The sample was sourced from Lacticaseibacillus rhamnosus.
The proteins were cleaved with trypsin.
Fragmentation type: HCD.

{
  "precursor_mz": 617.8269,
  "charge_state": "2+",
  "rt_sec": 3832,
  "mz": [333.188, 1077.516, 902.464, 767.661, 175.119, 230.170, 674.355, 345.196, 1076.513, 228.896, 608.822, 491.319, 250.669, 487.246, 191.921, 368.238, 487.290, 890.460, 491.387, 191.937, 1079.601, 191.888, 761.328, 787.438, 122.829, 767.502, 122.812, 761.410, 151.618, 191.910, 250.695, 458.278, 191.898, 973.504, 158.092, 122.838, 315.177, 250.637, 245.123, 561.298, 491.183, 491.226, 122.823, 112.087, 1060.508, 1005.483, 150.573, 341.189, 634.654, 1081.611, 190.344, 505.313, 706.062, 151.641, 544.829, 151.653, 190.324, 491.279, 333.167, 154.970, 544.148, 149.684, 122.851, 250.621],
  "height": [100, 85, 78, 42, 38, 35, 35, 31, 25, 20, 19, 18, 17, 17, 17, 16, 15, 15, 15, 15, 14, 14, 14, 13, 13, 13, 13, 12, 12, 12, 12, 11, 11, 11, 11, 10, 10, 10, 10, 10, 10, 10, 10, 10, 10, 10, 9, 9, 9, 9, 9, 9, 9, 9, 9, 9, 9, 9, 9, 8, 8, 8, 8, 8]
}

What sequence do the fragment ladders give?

Since the precursor at m/z 617.8269 has charge 2+, its neutral mass is 1233.639 Da.

y ions read from the C-terminal end; the starting point is water plus a proton (19.018):
y1 175.119: +156.101 = R
y3 333.188: +158.069 = a gap that fits A + S, or G + T (order open)
y5 561.298: +228.110 = a gap that fits D + L/I, or E + V, or M + P (order open)
y? 890.460: +329.162 = residues not identified by this step
Between the last y ion and the whole peptide (MH+): 344.19 = D with the terminal +229.16

Stepping through the b ions from the N-terminus, beginning from a proton (1.007):
b1 345.196: +344.189 = D with the terminal +229.16
b2 458.278: +113.082 = L/I
b4 674.355: +216.077 = a gap that fits C + L/I, or D + T, or E + S (order open)
b5 787.438: +113.083 = L/I
b6 902.464: +115.026 = D
b7 973.504: +71.040 = A
From: last b ion; to: whole peptide (MH+ - H2O); difference: 243.13 = a gap that fits R + S (order open)

b 973.504 plus y 175.119 differs from the neutral mass plus two protons by 87.03 = S

Reading, N- to C-terminus: [TMT6plex]-DL(216.077 Da)LDASR (unresolved stretches are given as masses). Read L as L or I.

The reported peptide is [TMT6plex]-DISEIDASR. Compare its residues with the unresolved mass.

Gap 216.077 -> SE (216.075)
Calculated mass 1233.640 Da; observed 1233.639 Da.

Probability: 99%
Peak identities: 175.119 -> y1 | 333.188 -> y3 | 561.298 -> y5 | 890.460 -> y8 | 345.196 -> b1 | 458.278 -> b2 | 674.355 -> b4 | 787.438 -> b5 | 902.464 -> b6 | 973.504 -> b7 | 158.092 -> y1-NH3 | 245.123 -> y2-NH3 | 315.177 -> y3-H2O | 608.822 -> parent-H2O²⁺ | 112.087 -> immonium R-NH3 | 230.170 -> whole tag